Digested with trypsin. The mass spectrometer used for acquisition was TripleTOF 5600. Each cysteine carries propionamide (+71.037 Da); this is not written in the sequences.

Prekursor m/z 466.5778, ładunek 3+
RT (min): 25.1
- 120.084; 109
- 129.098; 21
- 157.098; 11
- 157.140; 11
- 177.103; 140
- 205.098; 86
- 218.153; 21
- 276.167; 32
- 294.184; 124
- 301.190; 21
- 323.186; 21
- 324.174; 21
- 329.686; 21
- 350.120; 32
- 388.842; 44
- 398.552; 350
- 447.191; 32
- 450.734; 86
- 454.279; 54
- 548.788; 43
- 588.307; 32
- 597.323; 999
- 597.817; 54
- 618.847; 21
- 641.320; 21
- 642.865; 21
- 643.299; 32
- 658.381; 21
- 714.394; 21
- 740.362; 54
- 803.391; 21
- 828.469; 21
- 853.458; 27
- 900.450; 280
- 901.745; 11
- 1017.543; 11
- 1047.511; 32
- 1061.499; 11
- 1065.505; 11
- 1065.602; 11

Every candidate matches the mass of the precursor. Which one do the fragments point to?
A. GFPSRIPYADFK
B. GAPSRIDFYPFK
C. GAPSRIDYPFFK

Option A. Compare the matched b and y ions: 8 for A, 1 for B and 1 for C.

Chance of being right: 99%
Labelled peaks: 120.08: immonium F, 177.10: a(2), 205.10: b(2), 294.18: y(2), 329.69: b(6)(2+), 398.55: y(10)(3+), 447.19: internal-PYAD, 450.73: b(8)-18(2+), 454.28: internal-PSRI, 548.79: y(9)(2+), 588.31: y(10)-18(2+), 597.32: y(10)(2+), 643.30: y(5), 714.39: internal-PSRIPY, 740.36: y(6), 853.46: y(7)